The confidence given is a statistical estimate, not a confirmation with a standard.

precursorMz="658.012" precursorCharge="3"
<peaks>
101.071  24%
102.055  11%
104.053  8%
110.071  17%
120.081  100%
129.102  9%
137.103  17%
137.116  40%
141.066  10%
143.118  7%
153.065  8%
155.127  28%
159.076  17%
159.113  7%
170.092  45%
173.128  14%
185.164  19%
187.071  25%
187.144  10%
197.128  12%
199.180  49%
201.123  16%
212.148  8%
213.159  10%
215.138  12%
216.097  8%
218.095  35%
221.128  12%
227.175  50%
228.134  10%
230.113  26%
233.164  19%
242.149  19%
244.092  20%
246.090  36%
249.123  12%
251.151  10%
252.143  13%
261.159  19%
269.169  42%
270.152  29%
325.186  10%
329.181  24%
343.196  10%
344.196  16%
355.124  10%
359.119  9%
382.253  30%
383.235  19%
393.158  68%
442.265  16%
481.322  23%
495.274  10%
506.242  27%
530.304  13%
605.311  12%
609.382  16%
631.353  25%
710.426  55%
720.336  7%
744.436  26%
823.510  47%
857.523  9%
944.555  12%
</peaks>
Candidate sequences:
  NMFLVGEGDSVITQVLNK(+8), probability 0.99
Modified residues: a heavy SILAC label on K18
Calculated monoisotopic mass: 1971.0227 Da
Explained intensity: 51%
Order not shown by the fragments: N1-M2, G6-V11
Ions assigned: 101.071 (imm(Q)), 102.055 (imm(E)), 104.053 (imm(M)), 120.081 (imm(F)), 137.116 (y1-H2O), 155.127 (y1), 218.095 (a2), 244.092 (internal GEG), 246.090 (b2), 252.143 (y2-NH3), 269.169 (y2), 325.186 (internal ITQ-H2O), 329.181 (internal TQV), 343.196 (internal ITQ), 359.119 (internal GEGD), 382.253 (y3), 393.158 (b3), 442.265 (internal VITQ), 481.322 (y4), 506.242 (b4), 605.311 (b5), 609.382 (y5), 710.426 (y6), 823.510 (y7)

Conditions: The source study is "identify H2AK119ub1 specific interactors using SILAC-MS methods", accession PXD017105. Organism(s): Homo sapiens. Experimental condition: strain: HEK293T; material: nuclear extract pull-down; extract: mononucleosome pull-down, in-gel digest; bait: H2AK119ub1 mononucleosome and unmodified H2A mononucleosome mixed. For digestion, trypsin was used. Tandem mass spectra were obtained on Q Exactive by means of HCD fragmentation.